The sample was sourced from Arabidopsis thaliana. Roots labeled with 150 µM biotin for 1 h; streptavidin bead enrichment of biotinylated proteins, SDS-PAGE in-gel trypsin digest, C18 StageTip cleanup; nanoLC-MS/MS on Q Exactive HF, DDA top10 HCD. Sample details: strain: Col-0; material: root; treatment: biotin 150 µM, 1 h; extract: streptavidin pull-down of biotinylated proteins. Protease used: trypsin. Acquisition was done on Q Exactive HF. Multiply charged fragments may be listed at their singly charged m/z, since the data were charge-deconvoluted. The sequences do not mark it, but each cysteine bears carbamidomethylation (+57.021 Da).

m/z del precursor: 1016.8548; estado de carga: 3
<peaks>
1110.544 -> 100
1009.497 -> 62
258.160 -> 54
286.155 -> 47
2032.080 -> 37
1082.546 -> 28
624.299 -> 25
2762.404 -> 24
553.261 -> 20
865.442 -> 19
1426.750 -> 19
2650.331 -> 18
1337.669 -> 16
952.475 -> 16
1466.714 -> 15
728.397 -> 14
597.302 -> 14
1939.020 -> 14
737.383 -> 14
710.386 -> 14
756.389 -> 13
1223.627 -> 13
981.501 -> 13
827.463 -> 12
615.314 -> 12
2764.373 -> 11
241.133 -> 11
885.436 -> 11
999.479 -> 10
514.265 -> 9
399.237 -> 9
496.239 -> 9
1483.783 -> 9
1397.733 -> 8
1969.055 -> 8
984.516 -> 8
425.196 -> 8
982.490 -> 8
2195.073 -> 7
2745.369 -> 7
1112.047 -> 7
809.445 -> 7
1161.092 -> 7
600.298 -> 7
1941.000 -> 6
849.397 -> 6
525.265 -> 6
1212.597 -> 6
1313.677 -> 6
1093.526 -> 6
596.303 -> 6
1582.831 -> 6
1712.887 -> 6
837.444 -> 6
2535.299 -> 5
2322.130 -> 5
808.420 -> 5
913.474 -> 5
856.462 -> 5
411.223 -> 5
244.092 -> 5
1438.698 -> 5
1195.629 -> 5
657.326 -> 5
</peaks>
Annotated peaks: 1110.544 -> y12, 1009.497 -> y11, 258.160 -> a2, 286.155 -> b2, 624.299 -> y6, 865.442 -> y9, 1426.750 -> b13, 2650.331 -> y27, 1337.669 -> y14, 952.475 -> y10, 1466.714 -> y15, 728.397 -> b6, 597.302 -> b5-18, 1939.020 -> b18, 737.383 -> y7, 710.386 -> b6-18, 1223.627 -> y13, 827.463 -> b7, 615.314 -> b5, 514.265 -> b4, 399.237 -> b3, 1483.783 -> b14, 2745.369 -> y28-18, 1112.047 -> b22-18^2+, 809.445 -> b7-18, 1161.092 -> y24^2+, 1313.677 -> b12, 1093.526 -> y12-17, 1582.831 -> b15, 2535.299 -> y26, 808.420 -> y8, 913.474 -> b17^2+, 856.462 -> b16^2+, 244.092 -> EN internal
Peptide candidates:
- WVIDTIVGKEDGLGVENLTGSGAIAGAYSR (0.99)
Modifications: none | Matched intensity: 66% | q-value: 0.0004 | Precursor neutral mass: 3047.543 Da